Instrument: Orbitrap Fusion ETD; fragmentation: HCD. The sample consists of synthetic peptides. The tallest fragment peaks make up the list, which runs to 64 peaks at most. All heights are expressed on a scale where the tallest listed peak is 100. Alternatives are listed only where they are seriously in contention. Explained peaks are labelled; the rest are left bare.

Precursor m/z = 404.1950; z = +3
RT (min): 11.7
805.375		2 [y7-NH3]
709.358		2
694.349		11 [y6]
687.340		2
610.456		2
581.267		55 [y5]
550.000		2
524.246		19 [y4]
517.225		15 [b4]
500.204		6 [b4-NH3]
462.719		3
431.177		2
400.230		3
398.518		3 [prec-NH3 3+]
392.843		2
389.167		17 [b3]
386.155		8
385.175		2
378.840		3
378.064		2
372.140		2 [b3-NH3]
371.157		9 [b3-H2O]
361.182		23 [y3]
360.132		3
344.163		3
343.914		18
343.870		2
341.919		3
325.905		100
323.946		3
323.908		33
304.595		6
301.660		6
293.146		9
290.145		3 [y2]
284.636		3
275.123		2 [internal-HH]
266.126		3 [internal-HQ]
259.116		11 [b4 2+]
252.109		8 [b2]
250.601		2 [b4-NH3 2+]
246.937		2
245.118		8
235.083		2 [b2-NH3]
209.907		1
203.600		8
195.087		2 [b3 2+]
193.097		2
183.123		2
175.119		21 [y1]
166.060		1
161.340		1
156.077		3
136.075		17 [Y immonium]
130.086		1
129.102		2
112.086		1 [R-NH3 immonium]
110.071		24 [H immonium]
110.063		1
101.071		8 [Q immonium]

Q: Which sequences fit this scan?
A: NHHQLGYADR (very strong)

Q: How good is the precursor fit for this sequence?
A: By calculation the m/z is 404.1952, which means an error of -0.6 ppm.